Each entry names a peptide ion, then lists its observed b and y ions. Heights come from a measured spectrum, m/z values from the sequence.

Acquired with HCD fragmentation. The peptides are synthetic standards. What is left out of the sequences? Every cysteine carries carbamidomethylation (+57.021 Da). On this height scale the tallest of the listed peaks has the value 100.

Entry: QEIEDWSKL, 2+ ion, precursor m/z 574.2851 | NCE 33
1019.50 11 (y8); 890.46 64 (y7); 777.38 100 (y6);
648.34 68 (y5); 615.26 5 (b5); 533.31 54 (y4);
508.74 31 (b8^2); 445.73 5 (y7^2); 371.19 15 (b3);
347.23 66 (y3); 260.20 88 (y2); 258.11 44 (b2);
132.10 19 (y1)

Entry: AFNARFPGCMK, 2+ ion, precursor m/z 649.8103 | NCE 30
1152.51 48 (b10); 1080.51 55 (y9); 1021.47 100 (b9);
966.46 21 (y8); 895.43 21 (y7); 861.44 38 (b8);
804.42 4 (b7); 739.33 26 (y6); 707.36 52 (b6);
614.29 83 (y10^2); 592.26 71 (y5); 560.29 39 (b5);
540.76 45 (y9^2); 511.24 21 (b9^2); 495.21 14 (y4);
483.74 5 (y8^2); 438.18 23 (y3); 404.19 5 (b4);
333.16 17 (b3); 278.15 61 (y2); 219.11 40 (b2);
147.11 100 (y1)

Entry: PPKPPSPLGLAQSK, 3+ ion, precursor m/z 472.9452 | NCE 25
1094.62 10 (y11); 1055.62 1 (b11); 997.57 3 (y10);
984.59 1 (b10); 900.51 3 (y9); 871.50 2 (b9);
814.48 8 (b8); 813.48 18 (y8); 716.43 21 (y7);
660.39 58 (y13^2); 635.86 2 (b13^2); 611.86 7 (y12^2);
604.35 50 (b6); 603.35 100 (y6); 592.35 4 (b12^2);
547.81 68 (y11^2); 546.32 10 (y5); 528.32 4 (b11^2);
517.31 1 (b5); 499.29 1 (y10^2); 492.80 8 (b10^2);
450.76 1 (y9^2); 436.26 7 (b9^2); 433.24 19 (y4);
420.26 2 (b4); 407.74 74 (b8^2); 407.25 55 (y8^2);
362.20 4 (y3); 351.20 29 (b7^2); 323.21 5 (b3);
302.68 16 (b6^2); 302.18 1 (y6^2); 273.67 1 (y5^2);
259.16 2 (b5^2); 234.14 8 (y2); 210.63 1 (b4^2);
195.11 1 (b2); 147.11 4 (y1)

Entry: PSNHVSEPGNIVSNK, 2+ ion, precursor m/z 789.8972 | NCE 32
1432.68 3 (b14); 1318.64 4 (b13); 1280.66 9 (y12);
1231.61 21 (b12); 1143.60 33 (y11); 1132.54 26 (b11);
1044.53 84 (y10); 1019.45 36 (b10); 957.50 12 (y9);
905.41 5 (b9); 828.46 100 (y8); 751.34 63 (b7);
741.37 12 (y14^2); 731.40 3 (y7); 716.84 2 (b14^2);
697.85 9 (y13^2); 640.83 17 (y12^2); 622.29 14 (b6);
566.77 23 (b11^2); 560.34 9 (y5); 535.26 70 (b5);
510.23 43 (b10^2); 453.21 4 (b9^2); 447.26 38 (y4);
436.19 69 (b4); 348.19 73 (y3); 299.14 15 (b3);
261.16 25 (y2); 185.09 3 (b2); 147.11 14 (y1)

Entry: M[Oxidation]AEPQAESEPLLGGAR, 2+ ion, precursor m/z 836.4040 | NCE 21
1324.69 93 (y13); 1312.61 10 (b12); 1099.57 12 (y11);
1028.54 18 (y10); 989.39 16 (b9); 899.49 27 (y9);
860.35 3 (b8); 812.46 8 (y8); 773.31 12 (b7);
727.37 11 (y14^2); 683.42 26 (y7); 662.85 100 (y13^2);
644.27 12 (b6); 573.23 7 (b5); 473.28 5 (y5);
360.20 18 (y4); 348.12 66 (b3); 219.08 42 (b2);
175.12 2 (y1)

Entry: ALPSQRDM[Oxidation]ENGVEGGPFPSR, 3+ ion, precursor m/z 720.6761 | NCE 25
1557.70 1 (b15); 1500.67 1 (b14); 1443.65 1 (b13);
1314.61 2 (b12); 1245.59 1 (y12); 1215.54 1 (b11);
1158.52 1 (b10); 1116.54 1 (y11); 1044.48 2 (b9);
1002.50 5 (y10); 988.45 100 (y18^2); 945.48 3 (y9);
939.92 8 (y17^2); 915.44 1 (b8); 901.41 1 (b17^2);
896.41 3 (y16^2); 846.41 40 (y8); 832.38 2 (y15^2);
779.35 2 (b15^2); 750.84 1 (b14^2); 722.33 6 (b13^2);
717.37 31 (y7); 696.81 1 (y13^2); 660.35 10 (y6);
657.81 8 (b12^2); 653.37 1 (b6); 608.27 6 (b11^2);
603.32 12 (y5); 579.76 2 (b10^2); 558.78 1 (y11^2);
506.27 1 (y4); 501.75 1 (y10^2); 473.24 1 (y9^2);
423.71 2 (y8^2); 359.20 12 (y3); 330.68 2 (y6^2);
302.17 6 (y5^2); 282.18 1 (b3); 262.15 1 (y2);
185.13 13 (b2); 175.12 1 (y1)

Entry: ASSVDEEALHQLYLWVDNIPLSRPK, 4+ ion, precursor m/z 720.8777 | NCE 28
1556.76 2 (b14); 1443.68 2 (b13); 1324.74 1 (y11);
1280.61 2 (b12); 1268.66 1 (y21^2); 1167.53 1 (b11);
1138.66 3 (y10); 1092.53 1 (b19^2); 1039.59 8 (y9);
1035.99 1 (b18^2); 990.05 3 (y16^2); 978.97 1 (b17^2);
937.16 5 (y24^3); 924.56 4 (y8); 921.46 4 (b16^2);
908.14 22 (y23^3); 879.78 14 (b23^3); 879.13 10 (y22^3);
871.92 3 (b15^2); 857.49 2 (y14^2); 846.11 33 (y21^3);
810.52 3 (y7); 807.77 5 (y20^3); 800.95 8 (y13^2);
778.88 4 (b14^2); 764.75 5 (y19^3); 722.34 3 (b13^2);
721.74 6 (y18^3); 719.41 12 (y12^2); 698.06 2 (y17^3);
697.44 100 (y6); 662.87 19 (y11^2); 660.37 3 (y16^3);
640.81 3 (b12^2); 584.27 2 (b11^2); 569.83 11 (y10^2);
534.30 1 (y13^3); 520.30 6 (y9^2); 487.30 5 (y4);
479.95 2 (y12^3); 462.78 3 (y8^2); 460.20 2 (b5);
442.25 2 (y11^3); 405.76 2 (y7^2); 400.27 4 (y3);
349.22 33 (y6^2); 345.18 2 (b4); 246.11 3 (b3);
159.08 19 (b2); 147.11 1 (y1)

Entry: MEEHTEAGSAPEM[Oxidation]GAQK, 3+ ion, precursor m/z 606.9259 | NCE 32
1043.41 8 (b10); 972.37 16 (b9); 885.34 13 (b8);
847.40 6 (y8); 828.32 14 (b7); 776.36 83 (y7);
757.28 15 (b6); 679.31 13 (y6); 628.24 9 (b5);
550.27 13 (y5); 527.19 7 (b4); 486.69 5 (b9^2);
443.17 3 (b8^2); 424.20 8 (y8^2); 414.66 3 (b7^2);
403.23 6 (y4); 388.68 100 (y7^2); 379.14 3 (b6^2);
275.17 2 (y2); 261.09 4 (b2); 147.11 7 (y1)